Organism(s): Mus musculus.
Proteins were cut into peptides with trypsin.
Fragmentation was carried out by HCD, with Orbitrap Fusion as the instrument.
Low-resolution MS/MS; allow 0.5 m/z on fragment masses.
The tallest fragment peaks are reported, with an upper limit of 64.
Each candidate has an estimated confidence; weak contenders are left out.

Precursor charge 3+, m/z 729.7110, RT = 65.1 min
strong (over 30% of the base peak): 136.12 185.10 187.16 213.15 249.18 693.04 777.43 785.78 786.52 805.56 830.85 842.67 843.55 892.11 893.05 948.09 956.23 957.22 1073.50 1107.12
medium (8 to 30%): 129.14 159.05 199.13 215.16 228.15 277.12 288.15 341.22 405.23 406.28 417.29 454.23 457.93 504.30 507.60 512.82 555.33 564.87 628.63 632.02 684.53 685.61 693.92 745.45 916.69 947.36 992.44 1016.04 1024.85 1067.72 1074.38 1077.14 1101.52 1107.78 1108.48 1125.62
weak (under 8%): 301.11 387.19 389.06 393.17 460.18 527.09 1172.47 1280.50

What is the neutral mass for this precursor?
2186.111 Da, from (m/z − 1.00728) × 3.

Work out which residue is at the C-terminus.
The residue is arginine (R).

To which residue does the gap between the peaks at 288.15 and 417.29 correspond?
The distance between the peaks is 129.14, which fits the residue mass of glutamate (E), 129.04.

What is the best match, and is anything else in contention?
YLQVLWQQDVEPRDELR
Certainty: very high

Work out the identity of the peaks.
- immonium Y, 136.12
- immonium W, 159.05
- a2, 249.18
- b2, 277.12
- y2, 288.15
- b3-H2O, 387.19
- y6++, 393.17
- b3, 405.23
- b3 isotope, 406.28
- y3, 417.29
- y7++, 457.93
- b4, 504.30
- y8++, 507.60
- y9++, 564.87
- y10++ or b10-H2O++, 628.63
- y11++, 693.04
- y12++, 785.78
- y13++, 842.67
- y14++, 892.11
- y15++, 956.23

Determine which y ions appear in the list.
y2, y3, y6, y7, y8, y9, y11, y12, y13, y14 and y15.

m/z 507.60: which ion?
m/z 507.60 is y8++: the last 8 residues (VEPRDELR), charge 2+.

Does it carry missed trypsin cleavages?
Missed cleavage count: 1; located after R13.

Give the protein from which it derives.
Ankyrin repeat domain-containing protein 54 (Ankrd54, Q91WK7), residues 66 to 82.